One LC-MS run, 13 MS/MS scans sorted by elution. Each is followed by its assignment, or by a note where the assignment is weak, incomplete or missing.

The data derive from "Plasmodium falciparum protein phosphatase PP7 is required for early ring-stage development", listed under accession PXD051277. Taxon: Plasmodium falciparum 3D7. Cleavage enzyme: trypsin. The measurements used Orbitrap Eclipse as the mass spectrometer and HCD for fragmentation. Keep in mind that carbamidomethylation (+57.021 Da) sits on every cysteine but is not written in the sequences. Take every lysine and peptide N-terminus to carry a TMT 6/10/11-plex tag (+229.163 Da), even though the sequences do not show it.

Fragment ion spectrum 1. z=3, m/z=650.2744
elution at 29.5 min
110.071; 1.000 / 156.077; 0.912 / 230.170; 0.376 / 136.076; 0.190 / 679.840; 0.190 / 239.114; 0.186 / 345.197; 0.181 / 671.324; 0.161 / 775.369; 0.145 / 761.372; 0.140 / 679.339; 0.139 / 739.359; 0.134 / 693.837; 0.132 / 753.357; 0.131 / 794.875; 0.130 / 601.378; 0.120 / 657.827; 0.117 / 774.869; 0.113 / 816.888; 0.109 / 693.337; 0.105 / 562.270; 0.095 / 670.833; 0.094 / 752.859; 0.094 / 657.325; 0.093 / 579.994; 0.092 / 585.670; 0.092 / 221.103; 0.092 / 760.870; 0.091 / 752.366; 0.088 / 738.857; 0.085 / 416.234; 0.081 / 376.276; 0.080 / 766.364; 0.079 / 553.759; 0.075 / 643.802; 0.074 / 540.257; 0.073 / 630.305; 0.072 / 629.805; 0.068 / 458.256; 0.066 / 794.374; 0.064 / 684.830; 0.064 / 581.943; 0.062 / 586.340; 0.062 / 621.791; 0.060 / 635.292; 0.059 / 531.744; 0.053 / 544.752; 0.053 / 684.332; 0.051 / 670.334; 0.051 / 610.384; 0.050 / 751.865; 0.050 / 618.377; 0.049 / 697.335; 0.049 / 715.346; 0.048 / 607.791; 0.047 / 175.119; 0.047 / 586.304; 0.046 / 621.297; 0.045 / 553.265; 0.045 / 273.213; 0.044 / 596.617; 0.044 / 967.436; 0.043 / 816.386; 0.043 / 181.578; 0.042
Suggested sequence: DATS[+79.9663]EHDRYVYM[+15.9949]H, 0.70; else DAT[+79.9663]SEHDRYVYM[+15.9949]H, 0.25
The peaks do not settle the modification site.
Precursor neutral mass: 1947.801 Da
Explained peaks (first sequence): 110.07 -> Imm-H, 136.08 -> Imm-Y, 156.08 -> y1+, 230.17 -> cleaved tag, 239.11 -> y2-CH4SO+, 345.20 -> b1+, 416.23 -> b2+, 562.27 -> b8-H3PO4++, 586.30 -> b4-H3PO4+, 643.80 -> b9-H3PO4++, 693.34 -> b10-H3PO4++, 693.84 -> b10-H3PO4++ isotope, 715.35 -> b5-H3PO4+, 774.87 -> b11-H3PO4++, 775.37 -> b11-H3PO4++ isotope, 967.44 -> b7-H3PO4+

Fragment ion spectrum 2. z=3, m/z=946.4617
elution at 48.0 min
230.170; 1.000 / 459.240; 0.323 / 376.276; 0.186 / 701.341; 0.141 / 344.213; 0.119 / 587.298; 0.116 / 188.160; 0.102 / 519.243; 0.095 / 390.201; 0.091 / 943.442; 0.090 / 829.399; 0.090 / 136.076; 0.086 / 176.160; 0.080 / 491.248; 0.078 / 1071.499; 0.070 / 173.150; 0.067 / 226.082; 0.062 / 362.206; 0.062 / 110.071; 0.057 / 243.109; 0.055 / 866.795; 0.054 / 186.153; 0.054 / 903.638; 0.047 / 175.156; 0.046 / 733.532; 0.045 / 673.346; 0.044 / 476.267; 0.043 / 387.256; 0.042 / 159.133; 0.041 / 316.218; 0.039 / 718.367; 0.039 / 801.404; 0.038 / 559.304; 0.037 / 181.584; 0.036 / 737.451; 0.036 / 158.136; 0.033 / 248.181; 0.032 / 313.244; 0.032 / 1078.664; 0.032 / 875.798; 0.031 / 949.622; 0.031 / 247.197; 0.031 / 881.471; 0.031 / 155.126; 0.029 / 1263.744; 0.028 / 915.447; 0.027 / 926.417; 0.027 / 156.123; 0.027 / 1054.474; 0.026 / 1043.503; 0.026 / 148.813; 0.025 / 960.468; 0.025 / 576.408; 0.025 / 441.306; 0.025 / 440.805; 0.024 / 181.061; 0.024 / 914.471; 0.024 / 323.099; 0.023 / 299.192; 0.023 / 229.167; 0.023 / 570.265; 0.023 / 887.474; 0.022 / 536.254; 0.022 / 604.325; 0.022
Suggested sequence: NDQNQNQYNQGQES[+79.9663]FKK, 0.98
Mass error: -4.1 ppm
Bonds covered: 10 of 16
Precursor neutral mass: 2836.363 Da
Explained peaks: 136.08 -> Imm-Y, 230.17 -> cleaved tag, 316.22 -> a1+, 344.21 -> b1+, 376.28 -> y1+, 440.81 -> y3++, 441.31 -> y3++ isotope, 459.24 -> b2+, 559.30 -> a3+, 587.30 -> b3+, 673.35 -> a4+, 701.34 -> b4+, 733.53 -> y2+, 801.40 -> a5+, 829.40 -> b5+, 915.45 -> a6+, 926.42 -> b6-NH3+, 943.44 -> b6+, 949.62 -> y4-H3PO4+, 1043.50 -> a7+, 1054.47 -> b7-NH3+, 1071.50 -> b7+, 1078.66 -> y5-H3PO4+, 1263.74 -> y7-H3PO4+

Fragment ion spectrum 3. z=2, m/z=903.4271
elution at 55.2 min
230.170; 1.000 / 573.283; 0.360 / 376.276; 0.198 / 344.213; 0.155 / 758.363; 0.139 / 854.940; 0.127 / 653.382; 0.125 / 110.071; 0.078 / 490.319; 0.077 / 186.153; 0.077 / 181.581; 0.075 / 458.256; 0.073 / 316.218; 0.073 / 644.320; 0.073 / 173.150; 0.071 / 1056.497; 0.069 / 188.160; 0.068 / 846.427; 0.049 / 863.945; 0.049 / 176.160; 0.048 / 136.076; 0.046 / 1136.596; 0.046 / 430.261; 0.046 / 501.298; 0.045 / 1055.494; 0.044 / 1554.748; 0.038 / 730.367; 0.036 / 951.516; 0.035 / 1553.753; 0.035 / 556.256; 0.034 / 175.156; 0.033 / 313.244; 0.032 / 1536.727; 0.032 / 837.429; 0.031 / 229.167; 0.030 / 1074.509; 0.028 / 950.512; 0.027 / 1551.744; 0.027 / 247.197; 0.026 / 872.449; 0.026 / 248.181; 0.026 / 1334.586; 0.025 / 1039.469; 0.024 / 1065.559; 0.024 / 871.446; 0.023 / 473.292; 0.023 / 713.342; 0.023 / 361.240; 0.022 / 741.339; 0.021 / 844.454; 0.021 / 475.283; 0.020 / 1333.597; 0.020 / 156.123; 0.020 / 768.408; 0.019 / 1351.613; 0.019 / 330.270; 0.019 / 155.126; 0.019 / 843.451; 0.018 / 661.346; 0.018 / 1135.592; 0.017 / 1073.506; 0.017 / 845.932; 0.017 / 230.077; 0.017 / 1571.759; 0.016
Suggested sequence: NNDANIS[+79.9663]DYNK, 0.99
Mass error: -0.1 ppm
Bonds covered: 10 of 10
Precursor neutral mass: 1804.840 Da
Explained peaks: 136.08 -> Imm-Y, 230.17 -> cleaved tag, 316.22 -> a1+, 344.21 -> b1+, 376.28 -> y1+, 430.26 -> a2+, 458.26 -> b2+, 473.29 -> y2-NH3+, 490.32 -> y2+, 556.26 -> b3-NH3+, 573.28 -> b3+, 644.32 -> b4+, 653.38 -> y3+, 730.37 -> a5+, 741.34 -> b5-NH3+, 758.36 -> b5+, 768.41 -> y4+, 837.43 -> y5-H3PO4+, 843.45 -> a6+, 871.45 -> b6+, 872.45 -> b6+ isotope, 950.51 -> y6-H3PO4+, 1055.49 -> b8-H3PO4+, 1135.59 -> y8-H3PO4+

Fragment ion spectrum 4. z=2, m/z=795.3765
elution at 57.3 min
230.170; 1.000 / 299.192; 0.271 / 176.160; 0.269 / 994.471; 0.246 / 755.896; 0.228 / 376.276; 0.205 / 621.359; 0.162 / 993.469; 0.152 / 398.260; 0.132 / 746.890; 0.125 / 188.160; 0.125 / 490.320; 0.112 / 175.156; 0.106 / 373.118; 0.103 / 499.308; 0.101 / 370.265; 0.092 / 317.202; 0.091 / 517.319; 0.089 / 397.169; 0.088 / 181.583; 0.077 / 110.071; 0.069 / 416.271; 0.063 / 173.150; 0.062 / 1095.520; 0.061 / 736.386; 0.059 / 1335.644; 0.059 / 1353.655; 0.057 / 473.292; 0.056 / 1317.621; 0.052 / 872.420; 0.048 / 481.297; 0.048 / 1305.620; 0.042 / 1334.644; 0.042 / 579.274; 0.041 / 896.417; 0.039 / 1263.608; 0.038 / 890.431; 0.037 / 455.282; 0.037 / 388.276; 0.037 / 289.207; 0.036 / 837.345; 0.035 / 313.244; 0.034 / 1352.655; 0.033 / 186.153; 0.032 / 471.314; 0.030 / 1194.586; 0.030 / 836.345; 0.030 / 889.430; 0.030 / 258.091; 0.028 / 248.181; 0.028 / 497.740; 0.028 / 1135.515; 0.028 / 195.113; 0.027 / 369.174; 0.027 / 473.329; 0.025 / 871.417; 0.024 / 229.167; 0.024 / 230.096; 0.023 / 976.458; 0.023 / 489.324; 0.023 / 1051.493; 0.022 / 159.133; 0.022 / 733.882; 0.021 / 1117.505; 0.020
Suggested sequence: S[+79.9663]VTPCDMNK, 0.60; else SVT[+79.9663]PCDMNK, 0.40
The peaks do not settle the modification site.
Precursor neutral mass: 1588.738 Da
Explained peaks (first sequence): 230.17 -> cleaved tag, 369.17 -> a1+, 373.12 -> int PCD, 376.28 -> y1+, 397.17 -> b1+, 398.26 -> b2-H3PO4+, 473.29 -> y2-NH3+, 490.32 -> y2+, 499.31 -> b3-H3PO4+, 579.27 -> b3-H2O+, 621.36 -> y3+, 736.39 -> y4+, 871.42 -> b6-H3PO4+, 896.42 -> y5+, 993.47 -> y6+

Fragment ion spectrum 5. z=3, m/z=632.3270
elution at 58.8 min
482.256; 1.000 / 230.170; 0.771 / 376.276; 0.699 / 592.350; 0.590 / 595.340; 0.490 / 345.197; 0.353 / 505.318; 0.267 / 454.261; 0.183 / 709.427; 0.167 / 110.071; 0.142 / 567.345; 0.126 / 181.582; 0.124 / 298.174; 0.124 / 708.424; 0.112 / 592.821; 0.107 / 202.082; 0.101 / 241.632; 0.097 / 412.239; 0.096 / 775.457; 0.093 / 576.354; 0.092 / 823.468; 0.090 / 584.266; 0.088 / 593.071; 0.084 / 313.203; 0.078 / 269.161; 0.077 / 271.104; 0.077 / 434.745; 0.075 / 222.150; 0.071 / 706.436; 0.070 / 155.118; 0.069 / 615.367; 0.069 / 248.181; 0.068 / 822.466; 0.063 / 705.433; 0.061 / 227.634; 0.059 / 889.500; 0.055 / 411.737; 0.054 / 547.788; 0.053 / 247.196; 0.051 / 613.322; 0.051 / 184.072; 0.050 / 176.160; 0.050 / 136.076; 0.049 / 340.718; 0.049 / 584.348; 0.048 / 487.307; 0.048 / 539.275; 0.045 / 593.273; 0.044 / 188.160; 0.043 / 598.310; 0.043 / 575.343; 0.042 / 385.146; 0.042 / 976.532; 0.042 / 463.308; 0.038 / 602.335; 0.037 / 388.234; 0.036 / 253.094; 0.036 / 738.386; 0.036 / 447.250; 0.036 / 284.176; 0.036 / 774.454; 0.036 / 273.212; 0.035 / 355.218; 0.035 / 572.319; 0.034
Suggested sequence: DHLINSNS[+79.9663]ISEK, 0.55; else DHLINS[+79.9663]NSISEK, 0.45
The peaks do not settle the modification site.
Precursor neutral mass: 1893.959 Da
Explained peaks (first sequence): 110.07 -> Imm-H, 184.07 -> int NS-H2O, 202.08 -> int NS, 230.17 -> cleaved tag, 241.63 -> b2++, 298.17 -> b3++, 345.20 -> b1+, 376.28 -> y1+, 411.74 -> b5++, 454.26 -> a2+, 482.26 -> b2+, 487.31 -> y2-H2O+, 505.32 -> y2+, 567.35 -> a3+, 592.35 -> y3+, 595.34 -> b3+, 705.43 -> y4+, 708.42 -> b4+, 774.45 -> y5-H3PO4+, 822.47 -> b5+

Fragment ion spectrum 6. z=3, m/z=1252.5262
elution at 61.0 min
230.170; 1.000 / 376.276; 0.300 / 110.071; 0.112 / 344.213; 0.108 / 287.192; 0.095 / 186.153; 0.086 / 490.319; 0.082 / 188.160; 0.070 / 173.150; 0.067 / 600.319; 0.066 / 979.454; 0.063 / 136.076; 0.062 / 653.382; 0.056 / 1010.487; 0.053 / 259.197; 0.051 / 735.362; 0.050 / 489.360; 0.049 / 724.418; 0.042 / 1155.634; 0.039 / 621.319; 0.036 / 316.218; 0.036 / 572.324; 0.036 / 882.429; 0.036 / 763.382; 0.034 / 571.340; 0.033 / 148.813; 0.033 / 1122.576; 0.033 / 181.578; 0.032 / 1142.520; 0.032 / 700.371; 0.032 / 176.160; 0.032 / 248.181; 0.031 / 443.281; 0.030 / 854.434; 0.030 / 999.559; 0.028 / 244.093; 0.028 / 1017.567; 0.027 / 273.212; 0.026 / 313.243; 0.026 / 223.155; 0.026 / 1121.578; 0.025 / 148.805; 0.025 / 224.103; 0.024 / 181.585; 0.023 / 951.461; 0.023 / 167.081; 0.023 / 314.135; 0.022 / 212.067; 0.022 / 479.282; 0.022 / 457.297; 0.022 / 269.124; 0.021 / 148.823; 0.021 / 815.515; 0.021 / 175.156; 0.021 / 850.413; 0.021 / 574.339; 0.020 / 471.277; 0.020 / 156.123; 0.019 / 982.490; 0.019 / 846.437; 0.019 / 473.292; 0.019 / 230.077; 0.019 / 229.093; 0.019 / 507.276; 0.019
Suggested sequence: GPSEYSEYNRNNM[+15.9949]CYENNS[+79.9663]PGNEAYNK, 0.80; else GPSEYSEYNRNNM[+15.9949]CY[+79.9663]ENNSPGNEAYNK, 0.10
The peaks do not settle the modification site.
Precursor neutral mass: 3754.557 Da
Explained peaks (first sequence): 136.08 -> Imm-Y, 230.17 -> cleaved tag, 259.20 -> a1+, 269.12 -> int PGN, 287.19 -> b1+, 314.14 -> int PSE, 376.28 -> y1+, 443.28 -> a3+, 471.28 -> b3+, 473.29 -> y2-NH3+, 490.32 -> y2+, 572.32 -> a4+, 600.32 -> b4+, 653.38 -> y3+, 724.42 -> y4+, 763.38 -> b5+, 850.41 -> b6+, 951.46 -> a7+, 979.45 -> b7+, 1121.58 -> y8+, 1122.58 -> y8+ isotope, 1142.52 -> b8+

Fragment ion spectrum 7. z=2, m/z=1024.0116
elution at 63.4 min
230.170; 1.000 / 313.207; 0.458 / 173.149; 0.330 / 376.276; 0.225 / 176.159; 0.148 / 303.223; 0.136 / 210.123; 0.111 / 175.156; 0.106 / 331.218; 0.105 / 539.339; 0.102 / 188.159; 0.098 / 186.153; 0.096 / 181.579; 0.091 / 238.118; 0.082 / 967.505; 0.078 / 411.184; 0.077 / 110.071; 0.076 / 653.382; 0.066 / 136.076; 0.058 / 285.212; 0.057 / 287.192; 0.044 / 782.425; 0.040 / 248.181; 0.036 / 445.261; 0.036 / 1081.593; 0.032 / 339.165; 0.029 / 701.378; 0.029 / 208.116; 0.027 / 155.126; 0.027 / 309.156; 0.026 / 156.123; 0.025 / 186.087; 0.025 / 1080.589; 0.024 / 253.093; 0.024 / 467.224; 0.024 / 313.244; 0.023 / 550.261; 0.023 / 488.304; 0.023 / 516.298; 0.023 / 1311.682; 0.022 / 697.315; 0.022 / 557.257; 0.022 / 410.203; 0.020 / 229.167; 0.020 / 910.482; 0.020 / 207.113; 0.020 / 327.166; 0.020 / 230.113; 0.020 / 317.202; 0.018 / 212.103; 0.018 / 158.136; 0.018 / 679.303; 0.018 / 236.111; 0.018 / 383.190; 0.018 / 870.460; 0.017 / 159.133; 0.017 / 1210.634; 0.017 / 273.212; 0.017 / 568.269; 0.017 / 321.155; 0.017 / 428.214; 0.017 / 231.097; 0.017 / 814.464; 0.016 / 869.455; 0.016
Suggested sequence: T[+79.9663]PTQTEIGQENYK, 0.85; else TPTQT[+79.9663]EIGQENYK, 0.05; else TPT[+79.9663]QTEIGQENYK, 0.05
The peaks do not settle the modification site.
Mass error: +0.5 ppm
Bonds covered: 8 of 12
Precursor neutral mass: 2046.009 Da
Explained peaks (first sequence): 136.08 -> Imm-Y, 230.17 -> cleaved tag, 376.28 -> y1+, 383.19 -> a1+, 411.18 -> b1+, 539.34 -> y2+, 653.38 -> y3+, 782.43 -> y4+, 869.46 -> b6-H3PO4+, 870.46 -> b6-H3PO4+ isotope, 910.48 -> y5+, 967.51 -> y6+, 1080.59 -> y7+, 1081.59 -> y7+ isotope

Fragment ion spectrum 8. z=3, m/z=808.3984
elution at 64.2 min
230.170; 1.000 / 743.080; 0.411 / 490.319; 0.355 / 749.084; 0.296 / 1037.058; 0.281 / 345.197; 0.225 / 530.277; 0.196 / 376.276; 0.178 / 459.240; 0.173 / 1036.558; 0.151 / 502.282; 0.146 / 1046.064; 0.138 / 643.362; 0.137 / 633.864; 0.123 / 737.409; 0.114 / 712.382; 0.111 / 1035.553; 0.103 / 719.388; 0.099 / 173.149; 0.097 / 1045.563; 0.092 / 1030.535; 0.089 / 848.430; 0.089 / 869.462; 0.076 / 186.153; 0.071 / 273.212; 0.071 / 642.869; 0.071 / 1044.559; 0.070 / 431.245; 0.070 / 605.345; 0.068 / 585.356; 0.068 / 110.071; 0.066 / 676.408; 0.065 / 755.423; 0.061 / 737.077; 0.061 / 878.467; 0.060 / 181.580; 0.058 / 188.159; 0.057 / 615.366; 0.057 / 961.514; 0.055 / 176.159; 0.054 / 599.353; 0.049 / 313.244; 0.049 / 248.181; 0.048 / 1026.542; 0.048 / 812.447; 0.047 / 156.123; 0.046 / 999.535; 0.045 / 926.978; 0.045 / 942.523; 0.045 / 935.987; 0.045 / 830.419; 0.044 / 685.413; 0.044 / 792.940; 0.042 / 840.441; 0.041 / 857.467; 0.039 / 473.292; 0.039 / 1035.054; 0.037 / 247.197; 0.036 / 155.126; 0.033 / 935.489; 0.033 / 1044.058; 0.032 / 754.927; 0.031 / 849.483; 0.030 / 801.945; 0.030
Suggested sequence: DNALS[+79.9663]QKS[+79.9663]IENDNK, 0.99
Mass error: -0.7 ppm
Bonds covered: 10 of 13
Precursor neutral mass: 2422.173 Da
Explained peaks: 230.17 -> cleaved tag, 345.20 -> b1+, 376.28 -> y1+, 431.25 -> a2+, 459.24 -> b2+, 473.29 -> y2-NH3+, 490.32 -> y2+, 502.28 -> a3+, 530.28 -> b3+, 599.35 -> b7-H3PO4++, 605.35 -> y3+, 615.37 -> a4+, 643.36 -> b4+, 712.38 -> b5-H3PO4+, 719.39 -> y4+, 830.42 -> y5-H2O+, 840.44 -> b6-H3PO4+, 848.43 -> y5+, 961.51 -> y6+, 1030.54 -> y7-H3PO4+

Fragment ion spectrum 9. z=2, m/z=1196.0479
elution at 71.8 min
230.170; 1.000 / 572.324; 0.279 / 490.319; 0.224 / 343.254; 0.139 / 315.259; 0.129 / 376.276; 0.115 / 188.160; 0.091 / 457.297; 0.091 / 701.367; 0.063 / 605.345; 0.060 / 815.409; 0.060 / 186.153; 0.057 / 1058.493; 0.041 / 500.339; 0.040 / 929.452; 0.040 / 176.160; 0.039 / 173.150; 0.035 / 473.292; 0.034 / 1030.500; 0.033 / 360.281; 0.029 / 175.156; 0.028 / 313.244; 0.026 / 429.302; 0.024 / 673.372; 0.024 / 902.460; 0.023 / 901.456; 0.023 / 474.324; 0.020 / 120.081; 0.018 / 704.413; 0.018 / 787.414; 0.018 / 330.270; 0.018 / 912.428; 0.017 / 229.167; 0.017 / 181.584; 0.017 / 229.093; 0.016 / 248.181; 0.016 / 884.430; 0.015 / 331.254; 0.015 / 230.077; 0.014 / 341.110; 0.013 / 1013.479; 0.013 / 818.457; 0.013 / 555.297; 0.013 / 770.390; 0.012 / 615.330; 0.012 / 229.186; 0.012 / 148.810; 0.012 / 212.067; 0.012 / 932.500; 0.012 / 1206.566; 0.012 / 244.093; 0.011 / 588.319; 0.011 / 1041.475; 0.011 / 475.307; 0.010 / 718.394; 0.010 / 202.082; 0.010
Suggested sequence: LNDENNEFS[+79.9663]SNNVDNK, 0.55; else LNDENNEFSS[+79.9663]NNVDNK, 0.40
The peaks do not settle the modification site.
Precursor neutral mass: 2390.081 Da
Explained peaks (first sequence): 120.08 -> Imm-F, 202.08 -> int SN, 229.09 -> int NN, 230.08 -> int ND, 230.17 -> cleaved tag, 244.09 -> int EN, 315.26 -> a1+, 343.25 -> b1+, 376.28 -> y1+, 429.30 -> a2+, 457.30 -> b2+, 473.29 -> y2-NH3+, 490.32 -> y2+, 555.30 -> b3-NH3+, 572.32 -> b3+, 588.32 -> y3-NH3+, 605.35 -> y3+, 673.37 -> a4+, 701.37 -> b4+, 704.41 -> y4+, 787.41 -> a5+, 815.41 -> b5+, 818.46 -> y5+, 901.46 -> a6+, 902.46 -> a6+ isotope, 912.43 -> b6-NH3+, 929.45 -> b6+, 932.50 -> y6+, 1030.50 -> a7+, 1041.48 -> b7-NH3+, 1058.49 -> b7+

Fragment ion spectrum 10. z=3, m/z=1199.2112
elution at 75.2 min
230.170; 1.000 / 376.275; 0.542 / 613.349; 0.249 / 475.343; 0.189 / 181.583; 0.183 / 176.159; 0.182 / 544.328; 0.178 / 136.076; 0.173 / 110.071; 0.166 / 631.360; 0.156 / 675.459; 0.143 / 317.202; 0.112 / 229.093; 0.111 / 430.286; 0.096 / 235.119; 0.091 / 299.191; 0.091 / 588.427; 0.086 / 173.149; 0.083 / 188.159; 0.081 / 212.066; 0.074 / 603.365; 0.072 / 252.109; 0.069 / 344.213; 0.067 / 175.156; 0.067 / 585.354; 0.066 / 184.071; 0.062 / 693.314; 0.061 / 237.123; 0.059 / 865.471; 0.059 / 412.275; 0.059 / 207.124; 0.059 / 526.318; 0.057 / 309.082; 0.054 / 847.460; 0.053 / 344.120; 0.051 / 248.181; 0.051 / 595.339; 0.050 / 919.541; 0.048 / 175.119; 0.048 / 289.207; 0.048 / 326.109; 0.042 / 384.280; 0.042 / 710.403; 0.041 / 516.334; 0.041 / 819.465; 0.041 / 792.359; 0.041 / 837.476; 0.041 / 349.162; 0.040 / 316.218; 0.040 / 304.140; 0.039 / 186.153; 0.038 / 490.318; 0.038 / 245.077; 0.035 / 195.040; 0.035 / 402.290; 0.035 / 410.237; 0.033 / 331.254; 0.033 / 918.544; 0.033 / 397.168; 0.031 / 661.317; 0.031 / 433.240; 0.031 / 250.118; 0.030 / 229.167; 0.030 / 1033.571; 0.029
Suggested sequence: SLNSPHNNNNDNYNNNYT[+79.9663]YDENSLVK, 0.25; else SLNSPHNNNNDNY[+79.9663]NNNYTYDENSLVK, 0.25; else SLNSPHNNNNDNYNNNYTY[+79.9663]DENSLVK, 0.20; else SLNSPHNNNNDNYNNNY[+79.9663]TYDENSLVK, 0.15
The peaks do not settle the modification site.
Precursor neutral mass: 3594.612 Da
Explained peaks (first sequence): 110.07 -> Imm-H, 136.08 -> Imm-Y, 207.12 -> int PH-CO, 229.09 -> int NN, 230.17 -> cleaved tag, 235.12 -> int PH, 245.08 -> int DE, 252.11 -> int HN, 289.21 -> a1+, 317.20 -> b1+, 344.12 -> int NND, 349.16 -> int PHN, 376.28 -> y1+, 402.29 -> a2+, 412.28 -> b2-H2O+, 430.29 -> b2+, 433.24 -> b6++, 475.34 -> y2+, 516.33 -> a3+, 526.32 -> b3-H2O+, 544.33 -> b3+, 588.43 -> y3+, 603.37 -> a4+, 613.35 -> b4-H2O+, 631.36 -> b4+, 675.46 -> y4+, 710.40 -> b5-H2O+, 837.48 -> a6+, 847.46 -> b6-H2O+, 865.47 -> b6+, 918.54 -> y6+, 1033.57 -> y7+

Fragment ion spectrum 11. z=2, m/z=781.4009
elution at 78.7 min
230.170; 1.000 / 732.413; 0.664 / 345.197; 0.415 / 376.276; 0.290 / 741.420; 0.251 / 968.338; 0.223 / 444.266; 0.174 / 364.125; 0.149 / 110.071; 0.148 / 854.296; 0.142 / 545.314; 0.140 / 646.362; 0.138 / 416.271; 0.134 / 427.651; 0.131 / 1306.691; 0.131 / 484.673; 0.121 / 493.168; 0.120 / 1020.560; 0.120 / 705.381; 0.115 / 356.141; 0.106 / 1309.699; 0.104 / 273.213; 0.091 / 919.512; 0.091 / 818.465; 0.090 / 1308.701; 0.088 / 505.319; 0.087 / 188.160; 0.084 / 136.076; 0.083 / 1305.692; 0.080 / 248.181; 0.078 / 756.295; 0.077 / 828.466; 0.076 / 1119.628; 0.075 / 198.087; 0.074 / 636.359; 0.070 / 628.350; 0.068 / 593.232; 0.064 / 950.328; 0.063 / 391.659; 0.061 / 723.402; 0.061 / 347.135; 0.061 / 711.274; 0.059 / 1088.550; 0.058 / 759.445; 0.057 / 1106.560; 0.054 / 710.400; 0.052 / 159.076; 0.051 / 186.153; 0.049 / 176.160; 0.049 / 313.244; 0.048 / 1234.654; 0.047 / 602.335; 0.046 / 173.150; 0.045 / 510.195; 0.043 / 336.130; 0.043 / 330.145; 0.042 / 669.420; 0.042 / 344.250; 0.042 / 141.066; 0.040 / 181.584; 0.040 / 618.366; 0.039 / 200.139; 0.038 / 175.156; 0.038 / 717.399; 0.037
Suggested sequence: DVTTLS[+79.9663]MEK, 0.99
Mass error: -0.2 ppm
Bonds covered: 8 of 8
Precursor neutral mass: 1560.787 Da
Explained peaks: 230.17 -> cleaved tag, 345.20 -> b1+, 376.28 -> y1+, 416.27 -> a2+, 444.27 -> b2+, 505.32 -> y2+, 545.31 -> b3+, 618.37 -> a4+, 628.35 -> b4-H2O+, 636.36 -> y3+, 646.36 -> b4+, 705.38 -> y4-H3PO4+, 732.41 -> precursor-H3PO4++, 759.45 -> b5+, 818.47 -> y5-H3PO4+, 828.47 -> b6-H3PO4+, 919.51 -> y6-H3PO4+, 1020.56 -> y7-H3PO4+, 1088.55 -> b8-H3PO4+, 1119.63 -> y8-H3PO4+

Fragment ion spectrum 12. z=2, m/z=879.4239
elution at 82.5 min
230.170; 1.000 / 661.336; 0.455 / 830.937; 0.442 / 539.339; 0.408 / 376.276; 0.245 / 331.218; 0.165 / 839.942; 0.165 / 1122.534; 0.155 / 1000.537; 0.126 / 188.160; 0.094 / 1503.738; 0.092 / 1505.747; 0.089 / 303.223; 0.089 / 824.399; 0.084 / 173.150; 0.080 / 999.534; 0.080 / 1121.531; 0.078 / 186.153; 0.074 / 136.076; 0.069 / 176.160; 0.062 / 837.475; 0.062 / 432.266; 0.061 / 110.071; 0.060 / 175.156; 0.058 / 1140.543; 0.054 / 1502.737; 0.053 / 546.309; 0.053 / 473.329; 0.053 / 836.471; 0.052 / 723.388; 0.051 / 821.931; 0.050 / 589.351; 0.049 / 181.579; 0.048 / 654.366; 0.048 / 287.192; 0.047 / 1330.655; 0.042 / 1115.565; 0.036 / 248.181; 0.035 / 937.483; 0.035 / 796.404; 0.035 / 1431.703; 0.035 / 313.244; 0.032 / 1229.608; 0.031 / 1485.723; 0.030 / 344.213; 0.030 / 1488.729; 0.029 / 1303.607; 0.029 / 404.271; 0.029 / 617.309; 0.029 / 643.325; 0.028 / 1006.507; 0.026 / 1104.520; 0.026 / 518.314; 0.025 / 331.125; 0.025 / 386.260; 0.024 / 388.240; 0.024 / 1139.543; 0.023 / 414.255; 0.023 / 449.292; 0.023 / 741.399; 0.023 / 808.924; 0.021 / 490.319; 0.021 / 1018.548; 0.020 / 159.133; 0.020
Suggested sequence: TTNDYLS[+79.9663]DYK, 0.99
Mass error: +0.3 ppm
Bonds covered: 9 of 9
Precursor neutral mass: 1756.833 Da
Explained peaks: 136.08 -> Imm-Y, 230.17 -> cleaved tag, 303.22 -> a1+, 331.13 -> int TND, 331.22 -> b1+, 376.28 -> y1+, 404.27 -> a2+, 414.26 -> b2-H2O+, 432.27 -> b2+, 518.31 -> a3+, 539.34 -> y2+, 546.31 -> b3+, 643.33 -> b4-H2O+, 654.37 -> y3+, 661.34 -> b4+, 723.39 -> y4-H3PO4+, 796.40 -> a5+, 824.40 -> b5+, 836.47 -> y5-H3PO4+, 937.48 -> b6+, 999.53 -> y6-H3PO4+, 1006.51 -> b7-H3PO4+, 1121.53 -> b8-H3PO4+

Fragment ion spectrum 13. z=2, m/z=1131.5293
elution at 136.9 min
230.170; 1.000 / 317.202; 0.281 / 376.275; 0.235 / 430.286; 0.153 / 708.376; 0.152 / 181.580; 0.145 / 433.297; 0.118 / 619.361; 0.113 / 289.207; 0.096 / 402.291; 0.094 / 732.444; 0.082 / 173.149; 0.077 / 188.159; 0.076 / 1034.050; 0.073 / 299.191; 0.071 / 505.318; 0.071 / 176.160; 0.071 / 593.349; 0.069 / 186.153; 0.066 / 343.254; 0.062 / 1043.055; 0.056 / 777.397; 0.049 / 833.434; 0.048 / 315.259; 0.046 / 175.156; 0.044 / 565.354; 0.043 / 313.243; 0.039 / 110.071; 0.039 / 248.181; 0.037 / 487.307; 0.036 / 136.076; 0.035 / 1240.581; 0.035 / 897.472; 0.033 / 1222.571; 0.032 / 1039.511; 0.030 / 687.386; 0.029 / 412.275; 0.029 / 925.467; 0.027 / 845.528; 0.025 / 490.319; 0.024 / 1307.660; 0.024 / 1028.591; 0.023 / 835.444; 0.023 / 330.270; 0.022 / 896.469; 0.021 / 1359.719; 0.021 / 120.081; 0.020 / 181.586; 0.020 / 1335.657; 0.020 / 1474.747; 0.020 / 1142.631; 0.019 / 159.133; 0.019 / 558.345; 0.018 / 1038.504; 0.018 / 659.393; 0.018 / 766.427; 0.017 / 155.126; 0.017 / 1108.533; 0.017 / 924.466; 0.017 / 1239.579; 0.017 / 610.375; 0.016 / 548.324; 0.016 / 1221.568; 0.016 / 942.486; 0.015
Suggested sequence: SIYDS[+79.9663]FNS[+79.9663]NILNEK, 0.99
Mass error: +0.7 ppm
Bonds covered: 9 of 13
Precursor neutral mass: 2261.044 Da
Explained peaks: 120.08 -> Imm-F, 136.08 -> Imm-Y, 230.17 -> cleaved tag, 289.21 -> a1+, 317.20 -> b1+, 376.28 -> y1+, 402.29 -> a2+, 412.28 -> b2-H2O+, 430.29 -> b2+, 487.31 -> y2-H2O+, 505.32 -> y2+, 565.35 -> a3+, 593.35 -> b3+, 619.36 -> y3+, 708.38 -> b4+, 732.44 -> y4+, 777.40 -> b5-H3PO4+, 845.53 -> y5+, 924.47 -> b6-H3PO4+, 1028.59 -> y7-H3PO4+, 1038.50 -> b7-H3PO4+, 1142.63 -> y8-H3PO4+